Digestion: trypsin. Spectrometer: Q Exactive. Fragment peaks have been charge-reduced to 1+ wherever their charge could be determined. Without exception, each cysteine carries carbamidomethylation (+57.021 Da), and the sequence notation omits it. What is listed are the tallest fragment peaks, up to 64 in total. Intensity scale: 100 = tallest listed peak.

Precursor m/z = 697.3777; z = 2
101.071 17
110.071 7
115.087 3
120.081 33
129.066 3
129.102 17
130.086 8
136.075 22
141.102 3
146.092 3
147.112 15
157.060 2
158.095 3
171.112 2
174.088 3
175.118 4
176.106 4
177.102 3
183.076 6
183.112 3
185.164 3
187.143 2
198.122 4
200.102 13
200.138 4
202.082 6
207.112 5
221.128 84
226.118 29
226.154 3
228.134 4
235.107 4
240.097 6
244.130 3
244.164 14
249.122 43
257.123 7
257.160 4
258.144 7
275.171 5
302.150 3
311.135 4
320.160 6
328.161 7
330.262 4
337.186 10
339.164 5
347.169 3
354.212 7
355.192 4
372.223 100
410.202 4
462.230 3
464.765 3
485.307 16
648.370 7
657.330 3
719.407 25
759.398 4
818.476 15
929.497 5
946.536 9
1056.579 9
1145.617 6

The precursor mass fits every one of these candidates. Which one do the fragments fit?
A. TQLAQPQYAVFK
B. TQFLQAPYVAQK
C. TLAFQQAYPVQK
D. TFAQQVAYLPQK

D: TFAQQVAYLPQK. Matched b and y ions per candidate: 1 for A, 2 for B, 2 for C and 10 for D.

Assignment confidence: 0.99
Peak assignments:
  372.223 y3
  221.128 a2
  249.122 b2
  120.081 imm(F)
  226.118 int PQ
  719.407 y6
  136.075 imm(Y)
  101.071 imm(Q)
  129.102 y1-H2O
  485.307 y4
  147.112 y1
  818.476 y7
  200.102 int AQ
  946.536 y8
  130.086 y1-NH3
  648.370 y5
  257.123 int QQ
  328.161 int AQQ
  258.144 y2-NH3
  354.212 y3-H2O
  320.160 b3
  275.171 y2
  207.112 int AY-CO
  228.134 int QV
  257.160 y2-H2O
  235.107 int AY
  198.122 int PQ-CO
  200.138 int QV-CO
  462.230 int QVAY
  302.150 b3-H2O
  347.169 int FAQ
  657.330 b6-H2O
  171.112 int VA